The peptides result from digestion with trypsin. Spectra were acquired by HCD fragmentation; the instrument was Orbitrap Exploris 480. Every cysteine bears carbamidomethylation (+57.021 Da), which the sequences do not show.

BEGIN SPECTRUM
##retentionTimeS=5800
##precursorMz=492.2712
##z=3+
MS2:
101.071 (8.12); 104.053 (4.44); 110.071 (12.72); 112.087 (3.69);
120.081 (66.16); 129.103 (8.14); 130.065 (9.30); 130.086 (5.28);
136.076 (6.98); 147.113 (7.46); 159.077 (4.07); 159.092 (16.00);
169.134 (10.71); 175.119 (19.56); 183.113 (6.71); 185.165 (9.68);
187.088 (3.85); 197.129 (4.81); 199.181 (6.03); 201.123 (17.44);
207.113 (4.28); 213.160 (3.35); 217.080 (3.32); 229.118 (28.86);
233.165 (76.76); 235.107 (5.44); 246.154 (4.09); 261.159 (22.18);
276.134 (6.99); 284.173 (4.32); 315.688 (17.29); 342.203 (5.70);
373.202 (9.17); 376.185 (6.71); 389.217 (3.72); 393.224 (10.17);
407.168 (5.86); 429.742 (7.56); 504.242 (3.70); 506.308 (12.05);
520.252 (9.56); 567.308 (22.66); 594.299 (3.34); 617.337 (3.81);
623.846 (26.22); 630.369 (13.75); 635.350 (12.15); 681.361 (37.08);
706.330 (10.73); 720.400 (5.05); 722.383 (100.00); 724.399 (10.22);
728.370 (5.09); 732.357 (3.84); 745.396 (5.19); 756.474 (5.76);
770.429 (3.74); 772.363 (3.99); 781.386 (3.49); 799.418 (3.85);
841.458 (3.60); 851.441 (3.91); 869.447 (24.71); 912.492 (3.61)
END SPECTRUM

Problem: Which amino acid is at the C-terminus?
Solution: Arginine (R)

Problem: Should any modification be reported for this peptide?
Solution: No, there is none to report.

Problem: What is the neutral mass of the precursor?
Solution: 1473.792 Da; that is (m/z − 1.00728) times 3.

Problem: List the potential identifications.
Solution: IDLFQLDGEIRR (secure)

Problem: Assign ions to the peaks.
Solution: 101.071 immonium Q, 112.087 immonium R-NH3, 120.081 immonium F, 175.119 y1, 201.123 a2, 229.118 b2, 315.688 y5^2, 342.203 b3, 373.202 y6^2, 376.185 int(DLF), 389.217 int(LFQ), 429.742 y7^2, 567.308 y9^2, 617.337 b5, 623.846 y10^2, 630.369 y5, 681.361 y11^2, 728.370 y6-NH3, 745.396 y6, 841.458 y7-NH3

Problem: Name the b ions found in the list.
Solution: b2, b3 and b5.

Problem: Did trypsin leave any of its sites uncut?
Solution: 1 skipped, after R11.

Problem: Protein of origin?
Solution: 5-hydroxyisourate hydrolase (RL3583, Q1MDA5, Rhizobium johnstonii), residues 22 to 33 (not unique: other genes encoding it, 7).